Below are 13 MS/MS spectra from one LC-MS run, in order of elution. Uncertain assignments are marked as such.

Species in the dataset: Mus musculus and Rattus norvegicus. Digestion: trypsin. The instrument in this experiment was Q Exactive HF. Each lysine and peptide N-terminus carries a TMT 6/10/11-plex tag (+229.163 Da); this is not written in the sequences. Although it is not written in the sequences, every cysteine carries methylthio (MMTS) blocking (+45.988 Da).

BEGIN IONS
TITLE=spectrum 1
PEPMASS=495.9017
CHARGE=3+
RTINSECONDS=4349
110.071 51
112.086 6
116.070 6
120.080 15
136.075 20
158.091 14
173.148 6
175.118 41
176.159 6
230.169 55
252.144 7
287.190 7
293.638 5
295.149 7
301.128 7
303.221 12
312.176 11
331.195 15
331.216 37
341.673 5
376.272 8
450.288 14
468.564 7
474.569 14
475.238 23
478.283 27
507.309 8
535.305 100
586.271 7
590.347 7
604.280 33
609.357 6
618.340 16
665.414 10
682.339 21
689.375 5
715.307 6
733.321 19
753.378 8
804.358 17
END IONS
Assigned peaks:
| m/z | ion |
|---|---|
| 175.118 | y1 |
| 312.176 | y2 |
| 475.238 | y3 |
| 604.280 | y4 |
| 733.321 | y5 |
| 804.358 | y6 |
| 331.216 | b1 |
| 478.283 | b2 |
| 535.305 | b3 |
| 682.339 | b4 |
| 753.378 | b5 |
| 158.091 | y1-NH3 |
| 295.149 | y2-NH3 |
| 586.271 | y4-H2O |
| 293.638 | y4-H2O²⁺ |
| 715.307 | y5-H2O |
| 618.340 | b4-CH4SO |
| 689.375 | b5-CH4SO |
| 303.221 | a1 |
| 450.288 | a2 |
| 507.309 | a3 |
| 474.569 | parent-CH4SO³⁺ |
| 301.128 | internal-YH |
| 110.071 | imm. H |
| 112.086 | imm. R-NH3 |
| 120.080 | imm. F |
| 136.075 | imm. Y |
| 230.169 | intact tag |
Peptide: TFGM[+15.9949]AEEYHR
Assignment confidence: 99%
Alternative assignments: n/a

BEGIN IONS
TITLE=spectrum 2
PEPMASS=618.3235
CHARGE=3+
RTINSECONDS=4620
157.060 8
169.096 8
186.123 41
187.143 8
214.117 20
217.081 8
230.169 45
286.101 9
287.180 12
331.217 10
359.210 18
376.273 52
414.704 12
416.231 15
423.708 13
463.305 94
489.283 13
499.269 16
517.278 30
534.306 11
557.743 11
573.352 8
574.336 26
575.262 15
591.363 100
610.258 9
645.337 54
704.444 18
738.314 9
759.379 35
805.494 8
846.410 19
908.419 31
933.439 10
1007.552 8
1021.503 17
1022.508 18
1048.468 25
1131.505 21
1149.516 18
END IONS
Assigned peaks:
| m/z | ion |
|---|---|
| 376.273 | y1 |
| 463.305 | y2 |
| 591.363 | y3 |
| 704.444 | y4 |
| 805.494 | y5 |
| 1007.552 | y7 |
| 359.210 | b1 |
| 416.231 | b2 |
| 517.278 | b3 |
| 645.337 | b4 |
| 759.379 | b5 |
| 846.410 | b6 |
| 933.439 | b7 |
| 1048.468 | b8 |
| 1149.516 | b9 |
| 573.352 | y3-H2O |
| 574.336 | y3-NH3 |
| 287.180 | y3-H2O²⁺ |
| 499.269 | b3-H2O |
| 1131.505 | b9-H2O |
| 331.217 | a1 |
| 489.283 | a3 |
| 217.081 | internal-DT |
| 230.169 | intact tag |
Peptide: EGTQNSSDTLQSK
Assignment confidence: 99%
Alternative assignments: n/a

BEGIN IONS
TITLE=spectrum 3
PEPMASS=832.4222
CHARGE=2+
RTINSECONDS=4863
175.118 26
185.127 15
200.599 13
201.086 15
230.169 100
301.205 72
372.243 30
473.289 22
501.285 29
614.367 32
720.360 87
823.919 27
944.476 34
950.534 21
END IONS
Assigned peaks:
| m/z | ion |
|---|---|
| 175.118 | y1 |
| 720.360 | y7 |
| 301.205 | b1 |
| 372.243 | b2 |
| 501.285 | b3 |
| 614.367 | b4 |
| 944.476 | b8 |
| 473.289 | a3 |
| 185.127 | internal-LA |
| 201.086 | internal-AE |
| 230.169 | intact tag |
Peptide: AAELASGDSANVSSR
Assignment confidence: 45%
Alternative assignments: AAEIASGDSANVSSR 45%
Leucine and isoleucine cannot be told apart here.

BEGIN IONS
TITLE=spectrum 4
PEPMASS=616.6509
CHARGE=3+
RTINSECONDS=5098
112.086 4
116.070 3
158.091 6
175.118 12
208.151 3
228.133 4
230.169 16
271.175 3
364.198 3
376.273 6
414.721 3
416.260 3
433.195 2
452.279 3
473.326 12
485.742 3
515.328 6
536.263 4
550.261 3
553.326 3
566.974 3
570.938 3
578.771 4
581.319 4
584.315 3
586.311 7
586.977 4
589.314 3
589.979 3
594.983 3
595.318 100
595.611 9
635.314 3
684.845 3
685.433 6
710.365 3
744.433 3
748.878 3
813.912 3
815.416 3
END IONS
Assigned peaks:
| m/z | ion |
|---|---|
| 175.118 | y1 |
| 416.260 | y3 |
| 515.328 | y4 |
| 685.433 | y6 |
| 158.091 | y1-NH3 |
| 271.175 | y2-NH3 |
| 595.318 | parent-CH4SO³⁺ |
| 112.086 | imm. R-NH3 |
| 230.169 | intact tag |
Peptide: M[+15.9949]REEENEGIVQLR
Assignment confidence: 90%
Alternative assignments: n/a

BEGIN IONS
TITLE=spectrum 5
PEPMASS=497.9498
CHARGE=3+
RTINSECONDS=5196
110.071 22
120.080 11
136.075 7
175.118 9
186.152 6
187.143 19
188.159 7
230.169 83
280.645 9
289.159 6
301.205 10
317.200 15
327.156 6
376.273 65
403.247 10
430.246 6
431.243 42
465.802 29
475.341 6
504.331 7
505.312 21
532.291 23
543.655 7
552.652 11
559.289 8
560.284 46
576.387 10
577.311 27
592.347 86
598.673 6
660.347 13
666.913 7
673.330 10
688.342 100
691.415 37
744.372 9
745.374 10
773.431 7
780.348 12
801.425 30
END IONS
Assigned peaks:
| m/z | ion |
|---|---|
| 376.273 | y1 |
| 505.312 | y2 |
| 592.347 | y3 |
| 691.415 | y4 |
| 317.200 | b1 |
| 431.243 | b2 |
| 560.284 | b3 |
| 688.342 | b4 |
| 801.425 | b5 |
| 403.247 | a2 |
| 532.291 | a3 |
| 660.347 | a4 |
| 773.431 | a5 |
| 230.169 | intact tag |
Peptide: SNEQIVSEK
Assignment confidence: 99%
Alternative assignments: n/a

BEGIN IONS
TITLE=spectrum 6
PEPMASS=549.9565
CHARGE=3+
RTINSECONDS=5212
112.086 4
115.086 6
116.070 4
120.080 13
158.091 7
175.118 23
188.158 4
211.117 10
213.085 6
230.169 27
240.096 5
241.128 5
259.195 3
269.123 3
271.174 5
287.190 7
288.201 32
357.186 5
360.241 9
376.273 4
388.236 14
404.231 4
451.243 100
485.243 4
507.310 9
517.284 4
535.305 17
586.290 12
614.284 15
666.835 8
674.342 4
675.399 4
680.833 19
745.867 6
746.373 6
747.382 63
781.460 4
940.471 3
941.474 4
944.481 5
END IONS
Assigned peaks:
| m/z | ion |
|---|---|
| 175.118 | y1 |
| 288.201 | y2 |
| 674.342 | y5 |
| 451.243 | y7²⁺ |
| 287.190 | b1 |
| 388.236 | b2 |
| 535.305 | b3 |
| 747.382 | b5 |
| 680.833 | b10²⁺ |
| 158.091 | y1-NH3 |
| 271.174 | y2-NH3 |
| 259.195 | a1 |
| 360.241 | a2 |
| 507.310 | a3 |
| 213.085 | internal-PD |
| 357.186 | internal-ARE |
| 485.243 | internal-AREQ |
| 112.086 | imm. R-NH3 |
| 120.080 | imm. F |
| 230.169 | intact tag |
Peptide: GTFPDAREQEIR
Assignment confidence: 99%
Alternative assignments: n/a

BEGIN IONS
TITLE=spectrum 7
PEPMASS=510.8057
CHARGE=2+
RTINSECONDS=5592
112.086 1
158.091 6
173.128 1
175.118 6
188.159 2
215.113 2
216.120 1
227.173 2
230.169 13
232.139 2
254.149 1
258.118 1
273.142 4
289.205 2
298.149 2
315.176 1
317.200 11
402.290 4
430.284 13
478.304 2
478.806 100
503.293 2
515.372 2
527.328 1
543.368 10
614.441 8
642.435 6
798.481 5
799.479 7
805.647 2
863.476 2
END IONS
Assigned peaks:
| m/z | ion |
|---|---|
| 175.118 | y1 |
| 232.139 | y2 |
| 317.200 | b1 |
| 430.284 | b2 |
| 543.368 | b3 |
| 642.435 | b4 |
| 158.091 | y1-NH3 |
| 215.113 | y2-NH3 |
| 315.176 | y3-CH4SO |
| 527.328 | y5-CH4SO |
| 289.205 | a1 |
| 402.290 | a2 |
| 515.372 | a3 |
| 614.441 | a4 |
| 478.806 | parent-CH4SO²⁺ |
| 112.086 | imm. R-NH3 |
| 230.169 | intact tag |
Peptide: SLLVM[+15.9949]GR
Assignment confidence: 99%
Alternative assignments: n/a

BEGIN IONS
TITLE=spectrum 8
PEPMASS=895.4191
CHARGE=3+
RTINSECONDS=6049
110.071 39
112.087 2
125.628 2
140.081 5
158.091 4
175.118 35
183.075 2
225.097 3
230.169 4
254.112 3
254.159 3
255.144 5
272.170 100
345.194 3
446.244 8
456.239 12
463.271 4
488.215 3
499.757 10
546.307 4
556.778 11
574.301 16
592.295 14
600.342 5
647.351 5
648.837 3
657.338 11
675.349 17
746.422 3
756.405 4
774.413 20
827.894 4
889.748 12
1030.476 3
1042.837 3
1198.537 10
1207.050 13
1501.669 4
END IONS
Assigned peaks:
| m/z | ion |
|---|---|
| 175.118 | y1 |
| 272.170 | y2 |
| 1030.476 | y9 |
| 1501.669 | y13 |
| 345.194 | b1 |
| 446.244 | b2 |
| 574.301 | b3 |
| 675.349 | b4 |
| 774.413 | b5 |
| 456.239 | b6²⁺ |
| 499.757 | b7²⁺ |
| 556.778 | b8²⁺ |
| 592.295 | b9²⁺ |
| 648.837 | b10²⁺ |
| 827.894 | b13²⁺ |
| 1207.050 | b20²⁺ |
| 158.091 | y1-NH3 |
| 254.159 | y2-H2O |
| 255.144 | y2-NH3 |
| 657.338 | b4-H2O |
| 756.405 | b5-H2O |
| 1198.537 | b20-NH3²⁺ |
| 546.307 | a3 |
| 647.351 | a4 |
| 746.422 | a5 |
| 889.748 | parent-NH3³⁺ |
| 225.097 | internal-HS |
| 110.071 | imm. H |
| 112.087 | imm. R-NH3 |
| 230.169 | intact tag |
Peptide: DTQTVHSNALNEDTQDELGDPR
Assignment confidence: 99%
Alternative assignments: n/a

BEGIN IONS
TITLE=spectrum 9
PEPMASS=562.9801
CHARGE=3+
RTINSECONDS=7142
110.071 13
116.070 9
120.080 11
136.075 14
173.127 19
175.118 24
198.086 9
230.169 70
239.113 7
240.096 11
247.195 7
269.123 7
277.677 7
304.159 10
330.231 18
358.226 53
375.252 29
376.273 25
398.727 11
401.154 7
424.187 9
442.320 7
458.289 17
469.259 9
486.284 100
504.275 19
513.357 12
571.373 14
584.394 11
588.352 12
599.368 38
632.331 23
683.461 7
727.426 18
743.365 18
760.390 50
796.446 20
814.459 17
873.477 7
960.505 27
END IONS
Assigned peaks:
| m/z | ion |
|---|---|
| 175.118 | y1 |
| 304.159 | y2 |
| 504.275 | y4 |
| 632.331 | y5 |
| 760.390 | y6 |
| 873.477 | y7 |
| 960.505 | y8 |
| 358.226 | b1 |
| 486.284 | b2 |
| 599.368 | b3 |
| 727.426 | b4 |
| 814.459 | b5 |
| 743.365 | y6-NH3 |
| 469.259 | b2-NH3 |
| 796.446 | b5-H2O |
| 330.231 | a1 |
| 458.289 | a2 |
| 571.373 | a3 |
| 230.169 | intact tag |
Peptide: QQIQSIQQSIER
Assignment confidence: 99%
Alternative assignments: n/a

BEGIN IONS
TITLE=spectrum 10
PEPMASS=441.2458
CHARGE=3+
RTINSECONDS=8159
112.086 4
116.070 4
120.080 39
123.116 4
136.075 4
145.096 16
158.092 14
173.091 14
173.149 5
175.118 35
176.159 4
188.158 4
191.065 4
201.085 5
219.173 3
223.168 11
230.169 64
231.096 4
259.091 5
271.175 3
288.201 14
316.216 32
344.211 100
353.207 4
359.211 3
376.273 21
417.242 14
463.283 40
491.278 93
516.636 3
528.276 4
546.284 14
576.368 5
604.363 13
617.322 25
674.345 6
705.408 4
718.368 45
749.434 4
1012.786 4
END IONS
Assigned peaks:
| m/z | ion |
|---|---|
| 175.118 | y1 |
| 288.201 | y2 |
| 417.242 | y3 |
| 546.284 | y4 |
| 617.322 | y5 |
| 718.368 | y6 |
| 344.211 | b1 |
| 491.278 | b2 |
| 604.363 | b3 |
| 705.408 | b4 |
| 158.092 | y1-NH3 |
| 271.175 | y2-NH3 |
| 528.276 | y4-H2O |
| 316.216 | a1 |
| 463.283 | a2 |
| 576.368 | a3 |
| 145.096 | internal-TA-CO |
| 173.091 | internal-TA |
| 201.085 | internal-AE |
| 231.096 | internal-EE-CO |
| 259.091 | internal-EE |
| 112.086 | imm. R-NH3 |
| 120.080 | imm. F |
| 230.169 | intact tag |
Peptide: NFITAEELR
Assignment confidence: 99%
Alternative assignments: n/a

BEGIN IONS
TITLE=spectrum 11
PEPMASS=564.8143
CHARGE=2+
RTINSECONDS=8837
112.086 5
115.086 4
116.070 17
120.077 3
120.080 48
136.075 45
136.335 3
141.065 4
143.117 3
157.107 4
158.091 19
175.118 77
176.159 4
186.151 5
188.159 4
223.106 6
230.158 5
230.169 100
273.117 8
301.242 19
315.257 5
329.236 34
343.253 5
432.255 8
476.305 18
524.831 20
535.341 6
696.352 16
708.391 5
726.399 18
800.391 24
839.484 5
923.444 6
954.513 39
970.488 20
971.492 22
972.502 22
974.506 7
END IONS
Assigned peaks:
| m/z | ion |
|---|---|
| 175.118 | y1 |
| 800.391 | y6 |
| 329.236 | b1 |
| 476.305 | b2 |
| 726.399 | b4 |
| 839.484 | b5 |
| 954.513 | b6 |
| 157.107 | y1-H2O |
| 158.091 | y1-NH3 |
| 273.117 | y2-NH3 |
| 708.391 | b4-H2O |
| 301.242 | a1 |
| 535.341 | a3 |
| 112.086 | imm. R-NH3 |
| 120.080 | imm. F |
| 136.075 | imm. Y |
| 230.169 | intact tag |
Peptide: VFSYLDR
Assignment confidence: 95%
Alternative assignments: n/a

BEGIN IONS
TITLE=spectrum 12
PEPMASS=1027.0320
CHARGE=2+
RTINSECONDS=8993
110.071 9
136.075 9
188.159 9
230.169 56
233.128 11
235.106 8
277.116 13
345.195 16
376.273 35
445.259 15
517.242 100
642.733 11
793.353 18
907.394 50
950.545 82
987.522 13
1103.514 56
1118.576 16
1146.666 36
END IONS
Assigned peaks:
| m/z | ion |
|---|---|
| 376.273 | y1 |
| 950.545 | y7 |
| 1146.666 | y9 |
| 345.195 | b1 |
| 517.242 | b3 |
| 793.353 | b5 |
| 907.394 | b6 |
| 1103.514 | b8 |
| 277.116 | internal-FE |
| 136.075 | imm. Y |
| 230.169 | intact tag |
Peptide: DGDFENPVPYSGAVK
Assignment confidence: 90%
Alternative assignments: n/a

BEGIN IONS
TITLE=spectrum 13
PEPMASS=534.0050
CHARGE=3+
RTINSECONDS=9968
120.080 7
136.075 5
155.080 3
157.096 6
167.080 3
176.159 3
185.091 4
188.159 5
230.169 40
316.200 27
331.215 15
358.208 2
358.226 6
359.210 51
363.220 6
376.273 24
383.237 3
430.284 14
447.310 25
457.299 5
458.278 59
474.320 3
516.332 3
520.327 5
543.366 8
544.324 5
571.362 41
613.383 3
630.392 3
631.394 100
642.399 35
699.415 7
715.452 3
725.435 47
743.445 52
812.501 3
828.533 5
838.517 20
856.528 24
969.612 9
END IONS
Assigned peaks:
| m/z | ion |
|---|---|
| 376.273 | y1 |
| 447.310 | y2 |
| 631.394 | y4 |
| 316.200 | y4²⁺ |
| 359.210 | b1 |
| 458.278 | b2 |
| 571.362 | b3 |
| 642.399 | b4 |
| 743.445 | b5 |
| 856.528 | b6 |
| 969.612 | b7 |
| 516.332 | y3-H2O |
| 613.383 | y4-H2O |
| 725.435 | b5-H2O |
| 838.517 | b6-H2O |
| 331.215 | a1 |
| 430.284 | a2 |
| 543.366 | a3 |
| 715.452 | a5 |
| 828.533 | a6 |
| 157.096 | internal-PS-CO |
| 167.080 | internal-PS-H2O |
| 185.091 | internal-PS |
| 230.169 | intact tag |
Peptide: EVIATLLPSAK
Assignment confidence: 99%
Alternative assignments: n/a